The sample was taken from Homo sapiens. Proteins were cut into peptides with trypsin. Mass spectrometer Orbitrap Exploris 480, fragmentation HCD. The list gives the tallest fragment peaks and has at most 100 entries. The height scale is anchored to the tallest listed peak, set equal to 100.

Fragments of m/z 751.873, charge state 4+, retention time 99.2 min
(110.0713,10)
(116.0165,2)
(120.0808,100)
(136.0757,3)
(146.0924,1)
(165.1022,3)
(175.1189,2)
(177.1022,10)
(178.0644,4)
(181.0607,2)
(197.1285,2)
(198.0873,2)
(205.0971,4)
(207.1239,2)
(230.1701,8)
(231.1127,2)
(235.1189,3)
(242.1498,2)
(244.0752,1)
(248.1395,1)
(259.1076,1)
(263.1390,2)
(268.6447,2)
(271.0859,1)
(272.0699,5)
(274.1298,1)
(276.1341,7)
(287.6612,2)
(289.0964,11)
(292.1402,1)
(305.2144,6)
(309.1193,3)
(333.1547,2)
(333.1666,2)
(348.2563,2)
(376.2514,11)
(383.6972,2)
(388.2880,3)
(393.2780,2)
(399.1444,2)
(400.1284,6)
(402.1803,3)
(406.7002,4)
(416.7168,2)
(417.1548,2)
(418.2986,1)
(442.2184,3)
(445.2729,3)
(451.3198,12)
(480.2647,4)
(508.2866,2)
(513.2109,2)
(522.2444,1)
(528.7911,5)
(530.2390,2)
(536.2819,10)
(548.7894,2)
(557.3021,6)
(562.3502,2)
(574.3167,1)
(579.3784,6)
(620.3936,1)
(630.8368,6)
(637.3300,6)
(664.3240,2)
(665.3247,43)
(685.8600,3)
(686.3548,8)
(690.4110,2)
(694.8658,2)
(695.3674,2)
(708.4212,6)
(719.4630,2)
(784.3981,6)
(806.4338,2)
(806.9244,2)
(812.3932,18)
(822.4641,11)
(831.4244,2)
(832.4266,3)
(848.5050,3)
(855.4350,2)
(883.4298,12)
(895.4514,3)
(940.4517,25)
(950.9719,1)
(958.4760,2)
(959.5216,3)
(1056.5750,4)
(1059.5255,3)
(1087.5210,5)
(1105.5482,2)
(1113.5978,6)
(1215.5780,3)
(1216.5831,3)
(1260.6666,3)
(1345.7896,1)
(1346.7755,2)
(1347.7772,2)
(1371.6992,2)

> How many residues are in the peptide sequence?
It contains 20 residues.

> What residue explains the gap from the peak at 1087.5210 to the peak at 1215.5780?
That is a gap of 128.0570, so it matches glutamine (Q) (residue mass 128.0586).

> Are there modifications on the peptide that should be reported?
Yes. To be listed: a TMTpro tag on the N-terminus, carbamidomethylation on C2, carbamidomethylation on C9 and a TMTpro tag on K20.

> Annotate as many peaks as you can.
110.07 is imm. H; 120.08 is imm. F; 177.10 is int GF-CO; 205.10 is int GF; 207.12 is int PH-CO; 235.12 is int PH; 242.15 is int QI; 248.14 is int FQ-CO; 276.13 is int FQ; 289.10 is int QC[Carbamidomethyl]; 292.14 is int GPH; 305.21 is tag ion; 333.15 is int GFQ; 348.26 is a1; 376.25 is b1; 402.18 is int C[Carbamidomethyl]QI; 417.15 is int QC[Carbamidomethyl]Q; 451.32 is y1; 480.26 is y5²⁺; 508.29 is a2; 528.79 is y6²⁺; 530.24 is int QC[Carbamidomethyl]QI; 536.28 is b2; 548.79 is y7-NH3²⁺; 557.30 is y7²⁺; 562.35 is y2-NH3; 579.38 is y2; 630.84 is y8²⁺; 637.33 is a3; 665.32 is b3; 685.86 is y9-H2O²⁺; 686.35 is y9-NH3²⁺; 690.41 is y3-H2O; 694.87 is y9²⁺; 695.37 is y9²⁺+i; 708.42 is y3; 784.40 is a4; 806.43 is y11-H2O²⁺; 806.92 is y11-NH3²⁺; 812.39 is b4; 822.46 is y4; 855.44 is a5; 883.43 is b5; 895.45 is y12²⁺; 940.45 is b6; 950.97 is y13-NH3²⁺; 959.52 is y5; 1056.58 is y6; 1059.53 is a7; 1087.52 is b7; 1113.60 is y7; 1215.58 is b8; 1216.58 is b8+i; 1260.67 is y8; 1371.70 is y9-NH3

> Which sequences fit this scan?
  [TMTpro]-AC[Carbamidomethyl]EFAGFQC[Carbamidomethyl]QIQFGPHNEQK[TMTpro] [secure, 99%]

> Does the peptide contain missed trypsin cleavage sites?
The peptide contains none.